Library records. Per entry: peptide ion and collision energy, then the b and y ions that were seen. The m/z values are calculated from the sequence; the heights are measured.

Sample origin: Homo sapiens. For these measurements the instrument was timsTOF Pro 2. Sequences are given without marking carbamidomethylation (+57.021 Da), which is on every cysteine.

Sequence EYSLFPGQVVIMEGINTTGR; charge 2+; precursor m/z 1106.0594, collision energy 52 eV
380.145 [44] [b3]
493.229 [47] [b4]
640.298 [100] [b5]
661.363 [46] [y6]
718.384 [20] [y7]
737.350 [19] [b6]
847.427 [34] [y8]
978.467 [40] [y9]
1091.551 [40] [y10]
1190.620 [44] [y11]
1289.688 [36] [y12]
1417.747 [18] [y13]
1571.821 [18] [y15]

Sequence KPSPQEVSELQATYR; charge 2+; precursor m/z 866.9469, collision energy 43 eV
667.341 [68] [b6]
751.410 [12] [y6]
880.452 [4] [y7]
967.484 [100] [y8]
1066.553 [30] [y9]
1195.595 [34] [y10]
1420.707 [28] [y12]

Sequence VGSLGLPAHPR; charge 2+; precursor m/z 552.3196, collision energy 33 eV
409.231 [34] [y3]
414.235 [33] [b5]
480.268 [35] [y4]
577.320 [100] [y5]
624.372 [28] [b7]
690.405 [19] [y6]
747.426 [46] [y7]
860.510 [20] [y8]
947.542 [42] [y9]
1004.564 [46] [y10]

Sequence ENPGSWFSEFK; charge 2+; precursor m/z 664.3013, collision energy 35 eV
294.181 [27] [y2]
423.224 [66] [y3]
510.256 [35] [y4]
657.324 [100] [y5]
843.404 [32] [y6]
930.436 [37] [y7]
987.457 [29] [y8]
1084.510 [52] [y9]

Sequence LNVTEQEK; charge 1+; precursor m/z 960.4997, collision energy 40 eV
404.214 [74] [y3]
428.250 [46] [b4]
533.257 [36] [y4]
557.293 [100] [b5]
634.304 [31] [y5]
685.352 [50] [b6]
814.394 [13] [b7]
847.416 [34] [y7]

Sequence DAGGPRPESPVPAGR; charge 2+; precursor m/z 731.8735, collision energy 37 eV
554.268 [55] [b6]
596.352 [100] [y6]
683.383 [57] [y7]
780.363 [75] [b8]
909.479 [88] [y9]
1063.517 [48] [b11]